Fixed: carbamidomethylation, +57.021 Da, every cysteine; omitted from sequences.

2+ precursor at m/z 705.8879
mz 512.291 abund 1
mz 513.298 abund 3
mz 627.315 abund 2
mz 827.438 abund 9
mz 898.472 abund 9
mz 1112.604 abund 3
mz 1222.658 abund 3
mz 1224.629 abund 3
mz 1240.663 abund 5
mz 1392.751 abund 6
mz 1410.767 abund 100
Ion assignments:
* 512.29 = y4
* 627.32 = y5 +D
* 827.44 = y7 +SL
* 898.47 = y8 +A
* 1112.60 = y9 +K[hydroxyisobutyryl]
* 1240.66 = y10 +Q
* 513.30 = b4
* 1222.66 = y10-H2O
* 1410.77 = prec
ID: GLQK[hydroxyisobutyryl]ASLDHTVR - probable
Molecular formula: C60H103N19O20
Precursor mass error: -1.0 ppm
Explained intensity: 93%
Bonds covered: 6 of 11
Taxon: Mus musculus
Neutral mass: 1409.761 Da

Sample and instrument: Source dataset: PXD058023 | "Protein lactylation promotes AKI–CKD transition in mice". Taxon: Mus musculus. Conditions of this sample: material: kidney. The protease here was trypsin. MS/MS acquired on timsTOF Pro. Multiply charged fragments may be listed at their singly charged m/z, since the data were charge-deconvoluted.